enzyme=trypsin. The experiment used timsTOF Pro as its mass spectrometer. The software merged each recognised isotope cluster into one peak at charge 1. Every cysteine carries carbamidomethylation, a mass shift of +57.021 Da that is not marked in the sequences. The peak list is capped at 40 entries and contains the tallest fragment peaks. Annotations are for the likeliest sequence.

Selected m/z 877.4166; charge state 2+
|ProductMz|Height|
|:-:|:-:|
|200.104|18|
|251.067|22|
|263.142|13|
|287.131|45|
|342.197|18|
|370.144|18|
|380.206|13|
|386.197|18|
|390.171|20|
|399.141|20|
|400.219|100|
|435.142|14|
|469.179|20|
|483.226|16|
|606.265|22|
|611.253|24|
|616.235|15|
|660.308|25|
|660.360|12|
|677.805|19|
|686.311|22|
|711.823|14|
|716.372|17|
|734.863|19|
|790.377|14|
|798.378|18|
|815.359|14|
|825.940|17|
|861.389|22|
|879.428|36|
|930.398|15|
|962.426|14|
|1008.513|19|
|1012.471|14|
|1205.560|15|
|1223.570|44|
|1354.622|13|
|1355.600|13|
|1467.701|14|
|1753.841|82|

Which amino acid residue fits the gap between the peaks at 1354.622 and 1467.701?
The gap equals 113.079 and corresponds to leucine or isoleucine (L/I), which has a residue mass of 113.084.

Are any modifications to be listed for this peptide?
None to report.

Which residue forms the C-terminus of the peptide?
Lysine, i.e. K.

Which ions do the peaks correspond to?
716.372 y6+ | 879.428 y7+ +Y | 1223.570 y10+ +ESQ | 1354.622 y11+ +M | 677.805 y11++ | 1467.701 y12+ +I | 798.378 y13++ +Q | 287.131 b3+ +SAQ | 400.219 b4+ +I | 660.308 b6+ +ME | 1205.560 y10-H2O+

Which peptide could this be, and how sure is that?
SAQIMESQYGHLFDK [99%]

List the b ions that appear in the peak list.
b3, b4 and b6.